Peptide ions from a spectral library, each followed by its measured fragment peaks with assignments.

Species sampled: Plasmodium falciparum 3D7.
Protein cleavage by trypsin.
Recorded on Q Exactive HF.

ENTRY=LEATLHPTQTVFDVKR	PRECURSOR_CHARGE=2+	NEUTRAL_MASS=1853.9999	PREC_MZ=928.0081
[1190.650,100] = y10
[402.281,26] = y3
[665.364,22] = b6
[1327.712,19] = y11
[175.118,18] = y1
[397.208,17] = b4-H2O
[243.134,14] = b2
[637.366,14] = a6
[235.118,12] = int(HP)
[415.217,12] = b4
[664.359,11] = y11(2+)
[251.149,9] = int(LH)
[655.354,9] = y11-H2O(2+)
[1093.595,8] = y9
[1173.646,6] = y10-H2O M+1
[314.170,5] = b3
[510.287,5] = b5-H2O
[1172.640,5] = y10-H2O
[223.155,4] = int(LH-CO)
[178.133,4]
[864.489,4] = y7
[215.140,4] = a2
[268.166,3]
[352.197,3] = int(TLH)
[1454.736,3]
[284.123,3]
[528.301,3] = b5
[806.941,3] = y14(2+)
[1094.620,3]
[602.325,3]
[373.350,3]
[620.338,2]
[595.834,2] = y10(2+)
[432.239,2]
[507.253,2]
[419.312,2]
[588.511,2]
[335.169,2]
[139.467,2]
[131.088,2]
[141.330,2]
[144.772,2]
[204.867,2]
[120.239,2]
[154.063,2]
//
Match probability: 0.99

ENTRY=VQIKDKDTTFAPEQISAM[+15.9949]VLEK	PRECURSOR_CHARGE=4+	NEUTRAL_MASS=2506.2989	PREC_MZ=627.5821
[228.134,100] = b2
[793.410,77] = y7
[729.413,65] = y7-CH4SO
[355.161,59] = int(PEQ)
[120.081,56] = imm(F)
[227.102,40] = int(PE)
[233.164,40]
[1247.662,35] = b11
[129.102,33] = y1-H2O
[624.336,31] = b11(2+)
[1020.538,30]
[244.129,30] = int(KD)
[306.112,25] = int(SAM[+15.9949])
[258.145,25] = y2-H2O
[993.563,24]
[211.108,24] = b2-NH3
[147.113,23] = y1
[405.180,21] = int(SAM[+15.9949]V)
[610.338,21]
[488.307,21] = y4
[642.383,19] = y6-CH4SO
[842.507,18]
[907.460,12]
[706.377,12] = y6
[389.241,11] = y3
[276.156,11] = y2
[129.066,11]
[199.109,11] = int(PE-CO)
[635.345,11] = y5
[130.086,10] = y1-NH3
[906.495,10] = y8
[737.389,9] = b13(2+)
[197.129,9]
[159.092,9]
[261.157,8]
[801.411,8] = b14(2+)
[1002.519,8]
[337.150,7] = int(PEQ-H2O)
[672.872,7] = b12(2+)
[454.267,7]
[173.128,7]
[804.611,7]
[360.194,7] = int(M[+15.9949]VL)
[136.075,7]
[341.223,7] = b3
[615.831,6] = b11-NH3(2+)
[169.097,6] = int(AP)
[688.358,6] = y6-H2O
[551.965,6]
[175.119,6]
[131.080,6]
[202.981,6]
[574.310,5]
[291.852,5]
[533.289,5]
[233.131,5]
[125.219,5]
[137.530,5]
//
Match probability: 0.99

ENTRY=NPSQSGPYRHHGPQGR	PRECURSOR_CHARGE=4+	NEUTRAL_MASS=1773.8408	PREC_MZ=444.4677
[514.273,100] = y5
[674.832,87] = y12(2+)
[487.239,82]
[265.081,68]
[326.169,68] = y6(2+)
[457.249,53] = y4
[421.211,46] = y11(3+)
[450.559,45]
[487.902,41]
[240.097,41]
[631.326,33] = y11(2+)
[450.223,25] = y12(3+)
[232.140,24] = y2
[167.081,22]
[129.102,22]
[402.208,20] = y10(3+)
[602.803,19] = y10(2+)
[360.199,19] = y3
[195.076,18] = b2-NH3
[530.273,18]
[486.908,17]
[544.271,16]
[519.574,15]
[257.640,15] = y5(2+)
[229.130,15] = y4(2+)
[521.920,15] = y14(3+)
[651.327,15] = y6
[415.197,14]
[730.353,13] = y13-NH3(2+)
[1044.431,13]
[1708.877,13]
[594.305,13] = y10-NH3(2+)
[216.977,13]
[923.367,12]
[288.960,12]
[223.072,11]
[1000.337,11]
[233.969,11]
[504.240,10]
[155.082,10] = int(GP)
[168.087,10]
[222.578,10]
[174.615,9]
//
Match probability: 0.99